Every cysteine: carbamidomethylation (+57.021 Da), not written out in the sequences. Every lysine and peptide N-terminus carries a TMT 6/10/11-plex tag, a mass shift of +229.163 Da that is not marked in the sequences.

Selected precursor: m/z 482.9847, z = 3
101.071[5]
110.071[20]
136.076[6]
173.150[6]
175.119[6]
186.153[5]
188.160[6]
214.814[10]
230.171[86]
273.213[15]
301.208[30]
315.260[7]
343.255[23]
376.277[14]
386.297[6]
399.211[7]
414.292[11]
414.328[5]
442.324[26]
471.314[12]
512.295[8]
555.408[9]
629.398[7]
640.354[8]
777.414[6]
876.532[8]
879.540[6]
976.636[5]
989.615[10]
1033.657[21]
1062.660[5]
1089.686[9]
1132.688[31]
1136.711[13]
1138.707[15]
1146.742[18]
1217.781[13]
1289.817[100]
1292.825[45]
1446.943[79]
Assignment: AIGWGKK (prob. 95%)
Molecular formula: C60[13C]12H118N13[15N]3O14 | Precursor mass error: -0.3 ppm | Protein match: Metaxin-2 (MTX2, O75431) | Protein positions: 171-177 | Protein's organism: Homo sapiens
Peak identities: tag ion (230.171), a1 (273.213), b1 (301.208), y1 (376.277), a2 (386.297), b2 (414.292), b3 (471.314), y4 (976.636), y5 (1033.657), y6 (1146.742), precursor (1446.943)

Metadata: Sample organism: Homo sapiens. Conditions of this sample: strain: iPSC line with NKX2-1 GFP and SFTPC tdTomato reporters; material: iPSC-derived alveolar epithelial type 2 cells; genotype: doxycycline-inducible KRAS G12D in AAVS1; extract: whole proteome; tmt mix: doxycycline vs vehicle. The enzyme used for digestion was trypsin. The mass spectrometer used for acquisition was Q Exactive HF-X. Fragments with a clear isotope pattern were recalculated as singly charged ions.